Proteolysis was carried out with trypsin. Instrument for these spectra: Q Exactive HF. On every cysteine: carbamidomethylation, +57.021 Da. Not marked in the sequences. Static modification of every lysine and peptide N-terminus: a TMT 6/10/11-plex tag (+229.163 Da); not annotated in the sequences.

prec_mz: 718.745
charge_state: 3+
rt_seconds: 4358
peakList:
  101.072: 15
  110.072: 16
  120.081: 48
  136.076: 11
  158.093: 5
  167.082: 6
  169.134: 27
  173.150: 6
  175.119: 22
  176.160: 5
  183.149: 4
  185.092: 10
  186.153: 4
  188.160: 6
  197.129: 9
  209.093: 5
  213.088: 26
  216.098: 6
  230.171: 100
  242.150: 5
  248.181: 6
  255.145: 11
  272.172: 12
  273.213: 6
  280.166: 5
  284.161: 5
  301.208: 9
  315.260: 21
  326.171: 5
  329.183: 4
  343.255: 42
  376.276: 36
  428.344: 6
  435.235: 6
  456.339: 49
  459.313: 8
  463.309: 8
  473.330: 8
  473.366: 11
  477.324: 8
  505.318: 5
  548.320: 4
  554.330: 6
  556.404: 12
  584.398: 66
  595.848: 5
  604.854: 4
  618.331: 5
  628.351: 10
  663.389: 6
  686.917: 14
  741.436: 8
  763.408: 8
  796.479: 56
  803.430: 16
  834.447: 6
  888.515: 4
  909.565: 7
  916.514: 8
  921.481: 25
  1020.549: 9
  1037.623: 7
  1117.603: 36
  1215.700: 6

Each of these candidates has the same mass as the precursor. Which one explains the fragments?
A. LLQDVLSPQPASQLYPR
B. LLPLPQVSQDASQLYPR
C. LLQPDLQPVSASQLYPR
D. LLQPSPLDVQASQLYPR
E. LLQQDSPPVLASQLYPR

C fits best.

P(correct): 99%
Marked peaks: 175.119 [y1 +R] | 272.172 [y2 +P] | 435.235 [y3 +Y] | 548.320 [y4 +L] | 763.408 [y6 +SQ] | 834.447 [y7 +A] | 921.481 [y8 +S] | 1020.549 [y9 +V] | 1117.603 [y10 +P] | 343.255 [b1 +L] | 456.339 [b2 +L] | 584.398 [b3 +Q] | 796.479 [b5 +PD] | 909.565 [b6 +L] | 1037.623 [b7 +Q] | 158.093 [y1-NH3] | 255.145 [y2-NH3] | 315.260 [a1] | 428.344 [a2] | 556.404 [a3] | 169.134 [int PV-CO] | 185.092 [int PD-CO] | 197.129 [int PV] | 213.088 [int PD] | 216.098 [int SQ] | 242.150 [int LQ] | 284.161 [int PVS] | 326.171 [int PDL] | 329.183 [int SQL] | 101.072 [immonium Q] | 136.076 [immonium Y] | 230.171 [tag ion]